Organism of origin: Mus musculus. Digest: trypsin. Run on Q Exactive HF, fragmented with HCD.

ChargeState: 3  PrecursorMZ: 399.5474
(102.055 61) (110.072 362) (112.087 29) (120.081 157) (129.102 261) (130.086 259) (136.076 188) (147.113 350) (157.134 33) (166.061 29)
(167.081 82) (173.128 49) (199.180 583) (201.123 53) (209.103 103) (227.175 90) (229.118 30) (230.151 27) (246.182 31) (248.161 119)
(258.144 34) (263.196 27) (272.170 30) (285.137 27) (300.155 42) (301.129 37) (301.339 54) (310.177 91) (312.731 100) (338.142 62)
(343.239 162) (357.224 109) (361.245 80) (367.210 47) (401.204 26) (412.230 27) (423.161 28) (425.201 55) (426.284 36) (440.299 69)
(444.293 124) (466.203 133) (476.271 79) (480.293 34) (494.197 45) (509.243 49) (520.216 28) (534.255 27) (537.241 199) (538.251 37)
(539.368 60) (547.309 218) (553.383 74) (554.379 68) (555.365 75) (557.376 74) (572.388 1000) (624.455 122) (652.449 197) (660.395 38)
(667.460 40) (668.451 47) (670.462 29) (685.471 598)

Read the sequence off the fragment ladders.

A neutral mass of 1195.620 Da follows from the precursor at m/z 399.5474 with charge 3+.

From a start of water plus a proton (19.018), the y ions read from the C-terminal end:
y1 147.113: +128.095 = K
y2 248.161: +101.048 = T
y3 361.245: +113.084 = L/I
y4 476.271: +115.026 = D
y5 547.309: +71.038 = A
y6 660.395: +113.086 = L/I
Taking the last y ion from MH+ leaves 536.23 = unidentified residues

Reading from the N-terminal end, the b series starts at a proton (1.007):
b2 209.103: +208.096 = a gap (could be A + H, in either order)
b3 338.142: +129.039 = E
b4 466.203: +128.061 = Q
b5 537.241: +71.038 = A

These singly charged ions give only part of the sequence: (208.096 Da)EQALADLTK. Read L as L or I.

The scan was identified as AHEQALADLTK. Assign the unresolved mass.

208.096: AH, 208.096 by calculation
Peptide mass: 1195.620 Da (calculated).

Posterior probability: 99%
Ions assigned: 147.113 is y1 | 248.161 is y2 | 361.245 is y3 | 476.271 is y4 | 547.309 is y5 | 660.395 is y6 | 209.103 is b2 | 338.142 is b3 | 466.203 is b4 | 537.241 is b5 | 129.102 is y1-H2O | 130.086 is y1-NH3 | 230.151 is y2-H2O | 520.216 is b5-NH3 | 509.243 is a5 | 300.155 is internal LAD | 401.204 is internal ADLT | 102.055 is E immonium | 110.072 is H immonium